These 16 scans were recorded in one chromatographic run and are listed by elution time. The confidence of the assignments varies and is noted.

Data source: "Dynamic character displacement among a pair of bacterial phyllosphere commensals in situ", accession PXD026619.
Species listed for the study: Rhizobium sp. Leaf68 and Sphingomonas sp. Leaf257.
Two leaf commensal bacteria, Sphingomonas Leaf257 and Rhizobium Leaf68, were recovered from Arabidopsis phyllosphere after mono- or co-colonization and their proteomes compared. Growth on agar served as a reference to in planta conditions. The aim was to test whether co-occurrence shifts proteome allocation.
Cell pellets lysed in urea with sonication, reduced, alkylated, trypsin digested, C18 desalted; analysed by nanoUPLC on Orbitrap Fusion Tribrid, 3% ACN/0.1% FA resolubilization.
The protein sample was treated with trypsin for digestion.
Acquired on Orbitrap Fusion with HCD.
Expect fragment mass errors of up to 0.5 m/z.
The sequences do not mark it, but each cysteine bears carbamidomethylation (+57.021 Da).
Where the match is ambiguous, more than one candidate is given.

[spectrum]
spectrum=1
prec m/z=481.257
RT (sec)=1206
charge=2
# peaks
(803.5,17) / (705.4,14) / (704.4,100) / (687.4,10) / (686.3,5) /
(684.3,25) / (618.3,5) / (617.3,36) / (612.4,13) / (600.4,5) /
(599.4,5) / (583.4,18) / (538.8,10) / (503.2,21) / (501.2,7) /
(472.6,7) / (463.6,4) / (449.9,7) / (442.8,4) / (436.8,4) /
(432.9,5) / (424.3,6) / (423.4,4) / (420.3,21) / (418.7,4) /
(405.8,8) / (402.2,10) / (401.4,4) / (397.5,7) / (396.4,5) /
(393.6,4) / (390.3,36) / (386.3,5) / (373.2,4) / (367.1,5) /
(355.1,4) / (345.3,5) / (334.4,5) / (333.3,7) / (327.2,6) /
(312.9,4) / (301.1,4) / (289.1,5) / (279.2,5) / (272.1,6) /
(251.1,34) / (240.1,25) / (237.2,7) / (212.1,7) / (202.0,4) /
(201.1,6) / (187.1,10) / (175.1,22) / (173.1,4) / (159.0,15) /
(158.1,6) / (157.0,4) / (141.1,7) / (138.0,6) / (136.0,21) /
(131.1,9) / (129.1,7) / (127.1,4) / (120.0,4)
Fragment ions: 131.1 a2, 141.1 b2-H2O, 158.1 y1-NH3, 159.0 b2, 175.1 y1, 240.1 b3-H2O, 272.1 y2-NH3, 289.1 y2, 327.2 b4-H2O, 345.3 b4, 373.2 y3-NH3, 390.3 y3, 402.2 y7^2, 503.2 y4, 599.4 y5-H2O, 617.3 y5, 618.3 y5 isotope, 686.3 y6-H2O, 687.4 y6-NH3, 704.4 y6, 705.4 y6 isotope, 803.5 y7
Top candidate: GTVSNLTNR (confident)

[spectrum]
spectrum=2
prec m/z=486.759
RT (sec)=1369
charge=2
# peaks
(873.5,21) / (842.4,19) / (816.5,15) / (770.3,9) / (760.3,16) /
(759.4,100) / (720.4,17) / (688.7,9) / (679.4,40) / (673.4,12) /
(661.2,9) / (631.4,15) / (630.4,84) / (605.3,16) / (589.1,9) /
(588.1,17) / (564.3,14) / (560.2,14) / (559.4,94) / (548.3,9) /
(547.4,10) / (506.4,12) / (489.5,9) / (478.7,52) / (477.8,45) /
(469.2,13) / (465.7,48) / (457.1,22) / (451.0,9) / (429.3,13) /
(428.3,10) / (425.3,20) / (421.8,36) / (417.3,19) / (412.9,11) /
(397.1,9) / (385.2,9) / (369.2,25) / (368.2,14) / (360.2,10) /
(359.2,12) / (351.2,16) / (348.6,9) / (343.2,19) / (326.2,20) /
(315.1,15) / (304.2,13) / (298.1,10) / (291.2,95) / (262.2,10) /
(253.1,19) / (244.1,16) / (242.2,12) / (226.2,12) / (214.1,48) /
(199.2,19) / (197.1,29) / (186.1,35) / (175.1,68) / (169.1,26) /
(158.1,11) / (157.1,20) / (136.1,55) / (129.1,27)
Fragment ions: 175.1 y1, 186.1 a2, 197.1 b2-NH3, 214.1 b2, 304.2 y2, 315.1 a3, 326.2 b3-NH3, 343.2 b3, 417.3 y3, 477.8 parent-H2O^2, 478.7 parent-NH3^2, 559.4 y5, 560.2 y5 isotope, 630.4 y6, 631.4 y6 isotope, 759.4 y7, 760.3 y7 isotope, 873.5 y8
Top candidate: VNEAAAIER (confident)

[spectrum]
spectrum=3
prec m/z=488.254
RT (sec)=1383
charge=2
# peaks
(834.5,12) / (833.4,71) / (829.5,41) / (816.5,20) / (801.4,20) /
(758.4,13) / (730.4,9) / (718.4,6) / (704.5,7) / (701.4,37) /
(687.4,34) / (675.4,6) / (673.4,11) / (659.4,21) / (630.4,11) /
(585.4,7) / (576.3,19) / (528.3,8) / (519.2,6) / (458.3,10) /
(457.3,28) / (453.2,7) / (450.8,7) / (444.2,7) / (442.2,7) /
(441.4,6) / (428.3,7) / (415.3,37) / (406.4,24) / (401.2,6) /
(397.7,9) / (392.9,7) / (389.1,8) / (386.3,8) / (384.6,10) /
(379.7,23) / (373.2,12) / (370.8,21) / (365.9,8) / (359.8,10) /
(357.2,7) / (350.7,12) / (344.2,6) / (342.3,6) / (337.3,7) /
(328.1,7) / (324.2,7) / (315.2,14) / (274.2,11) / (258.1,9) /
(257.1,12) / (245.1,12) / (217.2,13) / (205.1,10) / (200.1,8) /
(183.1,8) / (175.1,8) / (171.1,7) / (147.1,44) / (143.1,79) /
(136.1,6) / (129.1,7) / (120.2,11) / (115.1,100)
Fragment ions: 115.1 a2, 120.2 imm F, 129.1 y2-H2O, 143.1 b2, 147.1 y2, 183.1 b3-NH3, 200.1 b3, 257.1 y3-H2O, 415.3 b8^2, 457.3 b5, 458.3 b5 isotope, 519.2 y5, 673.4 a7, 675.4 y6, 701.4 b7, 758.4 y7-H2O, 801.4 a8, 829.5 b8, 833.4 y8, 834.5 y8 isotope
Top candidate: AAGTRPFQAG (confident)

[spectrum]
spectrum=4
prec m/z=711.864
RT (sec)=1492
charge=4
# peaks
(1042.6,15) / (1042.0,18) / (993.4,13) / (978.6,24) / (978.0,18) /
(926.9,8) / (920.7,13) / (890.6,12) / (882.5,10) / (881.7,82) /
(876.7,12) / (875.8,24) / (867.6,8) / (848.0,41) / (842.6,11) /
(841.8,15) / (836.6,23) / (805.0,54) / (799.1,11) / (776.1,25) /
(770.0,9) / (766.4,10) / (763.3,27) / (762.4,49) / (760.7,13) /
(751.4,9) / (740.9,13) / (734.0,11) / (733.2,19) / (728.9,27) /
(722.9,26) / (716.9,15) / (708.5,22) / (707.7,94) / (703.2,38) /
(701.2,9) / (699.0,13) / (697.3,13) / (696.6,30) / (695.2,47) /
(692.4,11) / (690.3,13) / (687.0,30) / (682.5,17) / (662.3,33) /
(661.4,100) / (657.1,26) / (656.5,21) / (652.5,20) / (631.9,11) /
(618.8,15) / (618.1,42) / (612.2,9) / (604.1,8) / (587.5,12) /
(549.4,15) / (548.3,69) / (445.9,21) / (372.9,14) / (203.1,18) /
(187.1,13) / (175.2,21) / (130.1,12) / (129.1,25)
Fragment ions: -
Top candidate: unknown

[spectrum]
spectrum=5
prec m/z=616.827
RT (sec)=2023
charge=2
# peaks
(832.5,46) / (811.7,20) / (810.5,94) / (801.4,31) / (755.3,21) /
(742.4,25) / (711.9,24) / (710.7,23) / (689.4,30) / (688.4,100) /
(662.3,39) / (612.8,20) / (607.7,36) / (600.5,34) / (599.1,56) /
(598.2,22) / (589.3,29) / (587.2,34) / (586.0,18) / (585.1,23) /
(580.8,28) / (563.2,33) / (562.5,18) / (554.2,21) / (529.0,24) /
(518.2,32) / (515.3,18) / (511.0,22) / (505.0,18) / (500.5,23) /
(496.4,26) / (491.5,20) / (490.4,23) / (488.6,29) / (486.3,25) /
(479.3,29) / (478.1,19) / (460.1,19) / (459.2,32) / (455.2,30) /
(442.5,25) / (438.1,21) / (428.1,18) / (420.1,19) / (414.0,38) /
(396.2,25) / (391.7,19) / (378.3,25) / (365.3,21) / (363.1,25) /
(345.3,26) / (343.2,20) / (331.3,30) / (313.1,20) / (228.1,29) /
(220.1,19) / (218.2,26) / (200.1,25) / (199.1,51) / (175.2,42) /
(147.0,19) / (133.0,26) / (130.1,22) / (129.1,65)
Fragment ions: 129.1 y1-H2O, 147.0 y1, 218.2 y2, 313.1 b4-H2O, 331.3 y3 or b4, 414.0 b5-H2O, 459.2 y4, 587.2 y5, 607.7 parent-H2O^2, 688.4 y6, 689.4 y6 isotope, 801.4 y7
Top candidate: EGGSTITQQLAK (probable)

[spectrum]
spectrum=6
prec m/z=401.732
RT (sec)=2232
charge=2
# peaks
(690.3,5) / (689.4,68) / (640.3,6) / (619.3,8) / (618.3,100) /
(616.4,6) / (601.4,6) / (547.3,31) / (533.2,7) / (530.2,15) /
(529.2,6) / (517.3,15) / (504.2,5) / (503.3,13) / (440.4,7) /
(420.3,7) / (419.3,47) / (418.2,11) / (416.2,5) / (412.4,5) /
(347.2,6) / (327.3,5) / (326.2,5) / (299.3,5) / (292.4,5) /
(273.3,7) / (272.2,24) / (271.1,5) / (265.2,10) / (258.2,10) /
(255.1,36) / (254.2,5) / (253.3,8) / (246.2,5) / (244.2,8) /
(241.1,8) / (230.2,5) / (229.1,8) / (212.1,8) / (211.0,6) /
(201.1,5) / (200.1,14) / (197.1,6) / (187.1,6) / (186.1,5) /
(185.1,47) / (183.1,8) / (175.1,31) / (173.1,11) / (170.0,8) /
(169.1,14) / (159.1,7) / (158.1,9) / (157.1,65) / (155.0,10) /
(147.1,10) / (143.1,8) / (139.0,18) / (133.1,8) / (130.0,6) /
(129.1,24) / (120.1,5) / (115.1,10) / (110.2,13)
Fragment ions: 120.1 imm F, 157.1 a2 or y1-H2O, 175.1 y1, 185.1 b2, 255.1 y2-NH3, 272.2 y2, 419.3 y3, 420.3 y3 isotope, 503.3 a5, 530.2 y4-NH3, 547.3 y4, 601.4 y5-NH3, 618.3 y5, 619.3 y5 isotope, 689.4 y6, 690.3 y6 isotope
Top candidate: LAAQFPR (confident)

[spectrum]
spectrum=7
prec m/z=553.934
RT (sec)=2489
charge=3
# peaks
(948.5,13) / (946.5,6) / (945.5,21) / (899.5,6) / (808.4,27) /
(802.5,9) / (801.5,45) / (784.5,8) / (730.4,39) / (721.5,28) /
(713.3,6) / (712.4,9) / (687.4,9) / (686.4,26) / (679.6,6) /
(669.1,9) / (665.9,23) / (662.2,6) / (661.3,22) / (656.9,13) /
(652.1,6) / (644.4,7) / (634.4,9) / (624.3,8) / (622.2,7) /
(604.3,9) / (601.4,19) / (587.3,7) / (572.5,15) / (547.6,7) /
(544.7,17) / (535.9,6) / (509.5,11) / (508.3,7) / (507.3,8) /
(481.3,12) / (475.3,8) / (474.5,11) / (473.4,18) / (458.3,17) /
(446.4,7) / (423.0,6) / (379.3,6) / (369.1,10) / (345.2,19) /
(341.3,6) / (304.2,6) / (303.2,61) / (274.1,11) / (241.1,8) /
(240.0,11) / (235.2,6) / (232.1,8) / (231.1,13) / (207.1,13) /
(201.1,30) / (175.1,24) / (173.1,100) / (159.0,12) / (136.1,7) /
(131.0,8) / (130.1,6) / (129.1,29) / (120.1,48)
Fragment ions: 120.1 imm F, 159.0 imm W, 173.1 a2, 175.1 y1, 201.1 b2, 303.2 y2, 473.4 y7^2, 587.3 b6, 601.4 y10^2, 604.3 y4, 644.4 y5-NH3, 656.9 y11-H2O^2, 661.3 y5, 662.2 y5 isotope, 665.9 y11^2, 679.6 b12^2, 721.5 y12-H2O^2, 730.4 y12^2, 808.4 y6, 945.5 y7, 946.5 y7 isotope
Top candidate: SLEEGAKHFGWDQR (confident)

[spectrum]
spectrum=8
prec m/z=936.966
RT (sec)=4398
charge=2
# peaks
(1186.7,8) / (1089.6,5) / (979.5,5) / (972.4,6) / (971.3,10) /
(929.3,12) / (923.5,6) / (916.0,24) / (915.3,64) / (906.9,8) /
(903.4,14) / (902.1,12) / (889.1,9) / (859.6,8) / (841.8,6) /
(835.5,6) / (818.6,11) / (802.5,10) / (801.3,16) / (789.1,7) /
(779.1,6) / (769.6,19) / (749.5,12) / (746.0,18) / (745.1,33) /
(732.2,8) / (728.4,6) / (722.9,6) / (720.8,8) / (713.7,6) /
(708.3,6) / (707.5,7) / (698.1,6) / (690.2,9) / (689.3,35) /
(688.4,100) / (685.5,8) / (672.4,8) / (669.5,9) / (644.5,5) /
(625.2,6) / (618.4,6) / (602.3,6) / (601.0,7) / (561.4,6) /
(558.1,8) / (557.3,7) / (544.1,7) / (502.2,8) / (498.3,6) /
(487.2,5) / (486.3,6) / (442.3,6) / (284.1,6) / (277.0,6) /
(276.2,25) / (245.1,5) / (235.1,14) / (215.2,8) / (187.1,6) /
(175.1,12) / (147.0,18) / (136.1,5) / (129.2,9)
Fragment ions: 175.1 y1, 276.2 y2, 486.3 y8^2, 502.2 y4, 688.4 y5, 689.3 y5 isotope, 728.4 b7-H2O, 745.1 y12^2, 802.5 y13^2, 971.3 y8, 972.4 y8 isotope
Top candidate: TPADFLTRPADWPETR (likely)

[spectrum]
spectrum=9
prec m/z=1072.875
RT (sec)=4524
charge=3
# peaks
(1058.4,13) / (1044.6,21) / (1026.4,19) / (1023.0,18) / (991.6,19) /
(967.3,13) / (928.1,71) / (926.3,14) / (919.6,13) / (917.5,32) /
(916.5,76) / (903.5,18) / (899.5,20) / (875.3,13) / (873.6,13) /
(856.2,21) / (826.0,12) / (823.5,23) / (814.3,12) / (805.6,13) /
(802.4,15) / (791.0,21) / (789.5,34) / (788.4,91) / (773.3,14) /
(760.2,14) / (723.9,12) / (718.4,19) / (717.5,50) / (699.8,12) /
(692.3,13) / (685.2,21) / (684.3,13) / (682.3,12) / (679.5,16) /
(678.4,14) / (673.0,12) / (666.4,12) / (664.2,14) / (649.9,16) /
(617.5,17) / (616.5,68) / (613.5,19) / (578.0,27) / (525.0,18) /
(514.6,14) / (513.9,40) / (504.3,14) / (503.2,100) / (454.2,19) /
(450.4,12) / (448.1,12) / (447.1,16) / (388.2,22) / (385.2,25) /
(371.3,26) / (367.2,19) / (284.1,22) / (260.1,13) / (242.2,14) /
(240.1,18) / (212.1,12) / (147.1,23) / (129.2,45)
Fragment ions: -
Top candidate: not identified

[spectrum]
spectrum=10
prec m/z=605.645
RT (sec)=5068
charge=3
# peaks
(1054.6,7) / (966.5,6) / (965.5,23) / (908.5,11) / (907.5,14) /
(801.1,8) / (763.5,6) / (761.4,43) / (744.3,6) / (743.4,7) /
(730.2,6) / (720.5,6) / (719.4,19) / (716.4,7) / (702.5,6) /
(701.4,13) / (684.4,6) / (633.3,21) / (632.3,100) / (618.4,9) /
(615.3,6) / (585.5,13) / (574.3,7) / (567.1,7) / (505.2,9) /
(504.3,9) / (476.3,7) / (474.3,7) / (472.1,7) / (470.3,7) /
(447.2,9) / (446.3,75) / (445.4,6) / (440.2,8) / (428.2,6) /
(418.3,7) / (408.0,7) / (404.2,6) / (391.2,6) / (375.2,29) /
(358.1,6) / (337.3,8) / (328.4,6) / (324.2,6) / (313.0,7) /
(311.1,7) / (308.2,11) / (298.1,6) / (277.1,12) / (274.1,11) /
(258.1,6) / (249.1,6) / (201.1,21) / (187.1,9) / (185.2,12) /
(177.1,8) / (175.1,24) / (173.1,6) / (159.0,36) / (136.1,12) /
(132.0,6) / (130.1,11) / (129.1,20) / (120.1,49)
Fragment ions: 120.1 imm F, 136.1 imm Y, 159.0 imm W, 175.1 y1, 274.1 y2, 375.2 y3, 391.2 b3, 428.2 y4-H2O, 446.3 y4, 447.2 y4 isotope, 476.3 a4, 504.3 b4, 615.3 y5-NH3, 618.4 b6, 632.3 y5, 633.3 y5 isotope, 701.4 b7-H2O, 719.4 b7, 720.5 b7 isotope, 743.4 y6-H2O, 761.4 y6, 907.5 b9, 908.5 y7, 965.5 y8, 966.5 y8 isotope, 1054.6 b10
Top candidate: KVYLGGTMGFEWATVR (confident)

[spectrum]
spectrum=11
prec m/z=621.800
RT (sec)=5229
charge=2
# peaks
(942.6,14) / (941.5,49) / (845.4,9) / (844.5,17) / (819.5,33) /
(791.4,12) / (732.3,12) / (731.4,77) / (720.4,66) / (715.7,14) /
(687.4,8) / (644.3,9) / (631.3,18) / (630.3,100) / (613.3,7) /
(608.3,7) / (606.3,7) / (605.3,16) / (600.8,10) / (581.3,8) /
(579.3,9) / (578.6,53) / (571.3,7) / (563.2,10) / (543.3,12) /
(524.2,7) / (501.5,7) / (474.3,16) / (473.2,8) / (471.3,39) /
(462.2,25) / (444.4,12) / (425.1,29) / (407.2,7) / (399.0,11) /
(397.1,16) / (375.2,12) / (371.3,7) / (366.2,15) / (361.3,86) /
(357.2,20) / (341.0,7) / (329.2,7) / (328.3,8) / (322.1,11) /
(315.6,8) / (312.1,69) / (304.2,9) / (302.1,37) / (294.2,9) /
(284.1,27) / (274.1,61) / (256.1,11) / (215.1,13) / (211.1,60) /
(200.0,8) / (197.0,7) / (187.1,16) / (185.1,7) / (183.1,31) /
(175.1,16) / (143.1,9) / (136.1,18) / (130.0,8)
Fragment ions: 175.1 y1, 274.1 a2, 284.1 b2-H2O, 302.1 b2, 315.6 y5^2, 361.3 y2, 366.2 y6^2, 371.3 a3, 471.3 y8^2, 630.3 y5, 631.3 y5 isotope, 731.4 y6, 732.3 y6 isotope, 844.5 y7, 845.4 y7 isotope, 941.5 y8, 942.6 y8 isotope
Top candidate: DWPLTPGDWR (probable)

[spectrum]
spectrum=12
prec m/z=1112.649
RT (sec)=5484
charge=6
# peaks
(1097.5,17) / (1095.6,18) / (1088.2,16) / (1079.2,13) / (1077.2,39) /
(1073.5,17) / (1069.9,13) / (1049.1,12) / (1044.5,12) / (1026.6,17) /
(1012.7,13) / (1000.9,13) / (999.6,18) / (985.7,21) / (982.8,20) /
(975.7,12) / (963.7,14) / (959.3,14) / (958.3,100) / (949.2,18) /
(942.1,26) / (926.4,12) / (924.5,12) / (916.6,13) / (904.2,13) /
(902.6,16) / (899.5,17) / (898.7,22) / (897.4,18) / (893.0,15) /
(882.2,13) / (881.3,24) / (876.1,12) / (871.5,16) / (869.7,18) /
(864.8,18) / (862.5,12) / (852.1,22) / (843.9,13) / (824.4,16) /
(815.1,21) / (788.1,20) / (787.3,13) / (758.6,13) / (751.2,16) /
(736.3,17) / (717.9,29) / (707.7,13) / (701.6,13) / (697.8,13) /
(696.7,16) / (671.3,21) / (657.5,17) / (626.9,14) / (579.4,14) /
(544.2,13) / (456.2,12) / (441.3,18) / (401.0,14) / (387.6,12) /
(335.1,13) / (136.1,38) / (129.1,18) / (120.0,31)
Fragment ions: -
Top candidate: unidentified

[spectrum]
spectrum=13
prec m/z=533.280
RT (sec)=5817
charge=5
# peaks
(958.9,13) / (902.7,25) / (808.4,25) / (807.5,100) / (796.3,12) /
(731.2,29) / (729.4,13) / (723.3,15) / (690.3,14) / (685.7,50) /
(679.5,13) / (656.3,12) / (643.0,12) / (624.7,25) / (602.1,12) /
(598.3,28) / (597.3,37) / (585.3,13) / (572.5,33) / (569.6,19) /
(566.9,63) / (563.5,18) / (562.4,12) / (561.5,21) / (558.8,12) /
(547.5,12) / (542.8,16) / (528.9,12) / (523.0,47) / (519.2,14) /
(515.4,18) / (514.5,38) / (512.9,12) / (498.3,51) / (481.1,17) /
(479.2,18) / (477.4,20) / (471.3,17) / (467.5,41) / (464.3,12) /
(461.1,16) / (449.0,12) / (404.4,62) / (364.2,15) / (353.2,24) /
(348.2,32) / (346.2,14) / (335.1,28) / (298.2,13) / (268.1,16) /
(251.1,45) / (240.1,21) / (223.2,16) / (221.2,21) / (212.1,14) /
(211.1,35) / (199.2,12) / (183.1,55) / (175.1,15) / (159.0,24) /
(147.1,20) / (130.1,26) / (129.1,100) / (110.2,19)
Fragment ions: 110.2 imm H, 129.1 y1-H2O, 147.1 y1, 159.0 imm W, 268.1 b3-H2O, 335.1 y3, 404.4 y7^2, 498.3 y4, 561.5 y9^2, 597.3 y5, 602.1 b11^2 or y15^3, 685.7 y17^3, 723.3 y18^3, 731.2 y12^2, 807.5 y7, 808.4 y7 isotope, 902.7 y15^2, 958.9 y16^2
Top candidate: EGVIPLHLLDDHSDWKPIVYGMK (confident)

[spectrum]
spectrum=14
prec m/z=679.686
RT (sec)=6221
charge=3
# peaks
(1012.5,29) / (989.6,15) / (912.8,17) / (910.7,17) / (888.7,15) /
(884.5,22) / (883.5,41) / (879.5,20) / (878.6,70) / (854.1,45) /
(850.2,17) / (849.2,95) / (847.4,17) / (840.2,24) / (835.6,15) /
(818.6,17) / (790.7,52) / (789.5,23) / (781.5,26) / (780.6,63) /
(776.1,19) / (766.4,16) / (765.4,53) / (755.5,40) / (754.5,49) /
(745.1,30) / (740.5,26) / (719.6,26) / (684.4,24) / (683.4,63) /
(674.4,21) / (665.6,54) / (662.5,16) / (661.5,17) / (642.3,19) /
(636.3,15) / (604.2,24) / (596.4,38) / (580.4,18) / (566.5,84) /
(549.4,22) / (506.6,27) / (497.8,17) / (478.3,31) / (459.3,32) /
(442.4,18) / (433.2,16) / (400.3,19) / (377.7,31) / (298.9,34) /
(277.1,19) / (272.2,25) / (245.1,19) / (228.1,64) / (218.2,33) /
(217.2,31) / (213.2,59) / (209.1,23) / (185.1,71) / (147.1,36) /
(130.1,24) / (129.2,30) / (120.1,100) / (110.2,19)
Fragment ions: 120.1 imm F, 185.1 a2, 213.2 b2, 272.2 y2, 661.5 y5, 790.7 y14^2 or y6, 847.4 y15^2, 883.5 b16^2
Top candidate: VLMLAADGFETVELFEPR (possible)

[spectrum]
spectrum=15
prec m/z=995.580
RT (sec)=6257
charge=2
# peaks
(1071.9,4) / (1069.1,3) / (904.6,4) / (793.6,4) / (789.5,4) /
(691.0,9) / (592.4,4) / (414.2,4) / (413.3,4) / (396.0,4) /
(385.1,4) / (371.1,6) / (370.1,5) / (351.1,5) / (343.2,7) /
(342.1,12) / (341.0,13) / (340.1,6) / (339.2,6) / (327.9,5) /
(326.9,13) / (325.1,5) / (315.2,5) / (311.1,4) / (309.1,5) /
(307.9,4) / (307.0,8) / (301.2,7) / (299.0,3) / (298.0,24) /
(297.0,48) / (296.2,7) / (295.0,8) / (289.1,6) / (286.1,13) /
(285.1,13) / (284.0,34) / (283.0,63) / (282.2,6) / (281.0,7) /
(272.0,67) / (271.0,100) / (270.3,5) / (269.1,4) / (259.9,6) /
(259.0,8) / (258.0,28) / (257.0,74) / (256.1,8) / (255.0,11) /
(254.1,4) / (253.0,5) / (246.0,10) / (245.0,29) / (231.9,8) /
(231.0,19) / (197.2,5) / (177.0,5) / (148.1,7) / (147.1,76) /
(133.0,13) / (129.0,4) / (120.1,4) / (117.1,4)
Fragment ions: -
Top candidate: none found

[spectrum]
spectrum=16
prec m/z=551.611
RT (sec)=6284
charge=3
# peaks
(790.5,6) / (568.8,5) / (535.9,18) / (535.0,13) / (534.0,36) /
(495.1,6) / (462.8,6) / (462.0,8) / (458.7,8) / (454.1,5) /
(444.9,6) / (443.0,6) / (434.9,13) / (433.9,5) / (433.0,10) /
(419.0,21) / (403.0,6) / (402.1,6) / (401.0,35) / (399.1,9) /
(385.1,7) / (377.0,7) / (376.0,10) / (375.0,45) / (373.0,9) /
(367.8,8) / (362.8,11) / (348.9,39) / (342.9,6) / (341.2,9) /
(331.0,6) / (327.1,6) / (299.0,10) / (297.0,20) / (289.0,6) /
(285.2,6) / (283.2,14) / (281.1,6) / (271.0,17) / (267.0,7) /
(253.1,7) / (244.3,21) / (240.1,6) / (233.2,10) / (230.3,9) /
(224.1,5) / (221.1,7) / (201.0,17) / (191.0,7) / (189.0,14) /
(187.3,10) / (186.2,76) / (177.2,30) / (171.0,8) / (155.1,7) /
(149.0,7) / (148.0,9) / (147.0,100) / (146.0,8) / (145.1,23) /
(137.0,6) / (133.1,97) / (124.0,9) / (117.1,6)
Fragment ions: -
Top candidate: no peptide assigned